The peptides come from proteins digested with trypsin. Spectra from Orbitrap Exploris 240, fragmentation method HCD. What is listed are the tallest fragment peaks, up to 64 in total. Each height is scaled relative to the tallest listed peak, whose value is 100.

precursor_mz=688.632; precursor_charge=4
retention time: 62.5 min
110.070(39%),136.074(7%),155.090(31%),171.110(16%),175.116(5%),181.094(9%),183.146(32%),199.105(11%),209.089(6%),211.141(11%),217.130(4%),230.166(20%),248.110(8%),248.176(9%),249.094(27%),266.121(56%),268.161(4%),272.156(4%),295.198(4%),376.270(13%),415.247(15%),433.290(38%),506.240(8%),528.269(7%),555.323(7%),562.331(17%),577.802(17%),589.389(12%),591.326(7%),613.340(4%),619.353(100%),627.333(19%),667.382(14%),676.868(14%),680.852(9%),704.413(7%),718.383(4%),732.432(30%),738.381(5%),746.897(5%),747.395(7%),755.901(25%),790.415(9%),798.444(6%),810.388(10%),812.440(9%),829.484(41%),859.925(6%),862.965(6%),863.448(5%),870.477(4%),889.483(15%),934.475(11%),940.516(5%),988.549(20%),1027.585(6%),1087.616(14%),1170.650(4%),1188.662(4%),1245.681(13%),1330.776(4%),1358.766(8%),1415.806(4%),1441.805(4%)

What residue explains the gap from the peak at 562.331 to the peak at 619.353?
The two peaks differ by 57.022; this matches glycine (G), residue mass 57.021.

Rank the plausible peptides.
HQPDGK(tmt)YVVVTGITPTPLGEGK(tmt) (prob. 0.99)

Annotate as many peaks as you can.
110.070 (Imm-H), 136.074 (Imm-Y), 171.110 (internal GI), 181.094 (internal TP-H2O), 183.146 (internal PL-CO), 199.105 (internal TP), 211.141 (internal PL), 230.166 (tag ion), 248.110 (b2-H2O), 249.094 (b2-NH3), 266.121 (b2), 268.161 (internal PLG), 272.156 (internal TGI), 376.270 (y1), 415.247 (y6++), 433.290 (y2), 528.269 (b7++), 562.331 (y3), 577.802 (b8++), 619.353 (y4), 627.333 (b9++), 676.868 (b10++), 718.383 (b11-H2O++), 732.432 (y5), 746.897 (b12-H2O++), 747.395 (b12-NH3++), 755.901 (b12++), 790.415 (internal PDGK(tmt)Y), 812.440 (b13++), 829.484 (y6), 862.965 (b14++), 889.483 (internal PDGK(tmt)YV), 1027.585 (y8)

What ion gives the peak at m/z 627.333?
The m/z 627.333 peak is b9++, meaning the first 9 residues (HQPDGKYVV), charge 2+.